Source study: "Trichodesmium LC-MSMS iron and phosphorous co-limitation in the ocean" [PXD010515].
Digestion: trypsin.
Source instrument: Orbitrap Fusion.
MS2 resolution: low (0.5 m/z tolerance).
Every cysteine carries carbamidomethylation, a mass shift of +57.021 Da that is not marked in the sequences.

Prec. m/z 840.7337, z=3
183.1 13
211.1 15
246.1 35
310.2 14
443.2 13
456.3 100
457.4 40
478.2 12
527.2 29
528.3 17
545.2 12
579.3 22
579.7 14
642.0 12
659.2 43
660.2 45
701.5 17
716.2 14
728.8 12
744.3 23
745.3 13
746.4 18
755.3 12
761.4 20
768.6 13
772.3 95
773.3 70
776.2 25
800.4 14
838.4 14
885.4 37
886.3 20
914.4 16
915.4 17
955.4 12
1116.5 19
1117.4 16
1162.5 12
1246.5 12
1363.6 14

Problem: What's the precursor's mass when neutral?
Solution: Take the m/z, subtract 1.00728, multiply what remains by 3, and you get 2519.179 Da.

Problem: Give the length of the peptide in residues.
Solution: Peptide length = 22 residues.

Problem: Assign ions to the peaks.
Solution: y2 (246.1) | y4 (456.3) | y5 (527.2) | y7 (800.4) | y8 (914.4) | y10 (1116.5) | y12 (1363.6) | b4 (545.2) | b5 (659.2) | b6 (772.3) | b7 (885.4) | b7²⁺ (443.2) | b10²⁺ (579.3) | b6-NH3 (755.3) | b8-NH3 (955.4) | a6 or b13-H2O²⁺ (744.3) | y4+i (457.4) | b7+i (886.3) | y10+i (1117.4)

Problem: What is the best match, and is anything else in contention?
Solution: HEDYNIISNASCTTNCLAPIVK [0.99]

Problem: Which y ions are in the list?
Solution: y2, y4, y5, y7, y8, y10 and y12.

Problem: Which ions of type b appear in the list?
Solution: b4, b5, b6, b7 and b10.